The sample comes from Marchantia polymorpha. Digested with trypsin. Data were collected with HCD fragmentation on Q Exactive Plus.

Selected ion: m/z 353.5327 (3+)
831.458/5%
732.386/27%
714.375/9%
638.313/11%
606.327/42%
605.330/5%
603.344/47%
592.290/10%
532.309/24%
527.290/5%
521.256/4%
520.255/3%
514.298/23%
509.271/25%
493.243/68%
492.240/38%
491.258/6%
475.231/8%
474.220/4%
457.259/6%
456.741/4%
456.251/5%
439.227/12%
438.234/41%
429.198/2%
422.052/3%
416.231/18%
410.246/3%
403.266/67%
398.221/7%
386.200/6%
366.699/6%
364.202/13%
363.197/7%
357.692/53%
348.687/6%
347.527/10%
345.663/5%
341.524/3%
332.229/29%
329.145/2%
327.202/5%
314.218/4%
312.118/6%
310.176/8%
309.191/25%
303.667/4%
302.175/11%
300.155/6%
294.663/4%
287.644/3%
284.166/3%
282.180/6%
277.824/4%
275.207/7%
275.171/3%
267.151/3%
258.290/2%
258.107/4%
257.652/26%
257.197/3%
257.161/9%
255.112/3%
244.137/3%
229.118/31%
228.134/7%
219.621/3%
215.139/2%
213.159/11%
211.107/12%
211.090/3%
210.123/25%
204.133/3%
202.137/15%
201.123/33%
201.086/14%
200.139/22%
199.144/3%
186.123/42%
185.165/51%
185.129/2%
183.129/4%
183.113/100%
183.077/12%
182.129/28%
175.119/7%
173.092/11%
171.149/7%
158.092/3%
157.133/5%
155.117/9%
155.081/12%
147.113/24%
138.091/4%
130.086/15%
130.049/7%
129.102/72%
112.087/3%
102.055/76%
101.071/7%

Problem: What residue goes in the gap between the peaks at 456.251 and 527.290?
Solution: The gap comes to 71.039. The residue that fits is alanine (A), residue mass 71.037.

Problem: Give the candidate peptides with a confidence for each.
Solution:
1. QVVEAEAGKK, 0.99

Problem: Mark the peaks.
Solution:
m/z 147.113: y1
m/z 275.207: y2
m/z 332.229: y3
m/z 403.266: y4
m/z 202.137: y4^2+
m/z 532.309: y5
m/z 603.344: y6
m/z 302.175: y6^2+
m/z 732.386: y7
m/z 366.699: y7^2+
m/z 831.458: y8
m/z 416.231: y8^2+
m/z 277.824: y8^3+
m/z 228.134: b2
m/z 327.202: b3
m/z 456.251: b4
m/z 527.290: b5
m/z 456.741: b9^2+
m/z 129.102: y1-H2O
m/z 130.086: y1-NH3
m/z 257.197: y2-H2O
m/z 314.218: y3-H2O
m/z 514.298: y5-H2O
m/z 257.652: y5-H2O^2+
m/z 714.375: y7-H2O
m/z 357.692: y7-H2O^2+
m/z 457.259: y9-NH3^2+
m/z 210.123: b2-H2O
m/z 211.107: b2-NH3
m/z 309.191: b3-H2O
m/z 310.176: b3-NH3
m/z 438.234: b4-H2O
m/z 509.271: b5-H2O
m/z 638.313: b6-H2O
m/z 101.071: a1
m/z 200.139: a2
m/z 347.527: precursor-H2O^3+
m/z 171.149: internal VV-CO
m/z 173.092: internal EA-CO
m/z 183.077: internal EA-H2O
m/z 186.123: internal GK
m/z 199.144: internal VV
m/z 201.086: internal EA
m/z 201.123: internal VE-CO
m/z 229.118: internal VE
m/z 257.161: internal AGK
m/z 258.107: internal EAG
m/z 300.155: internal VEA
m/z 329.145: internal AEAG
m/z 386.200: internal EAGK
m/z 429.198: internal VEAE
m/z 102.055: immonium E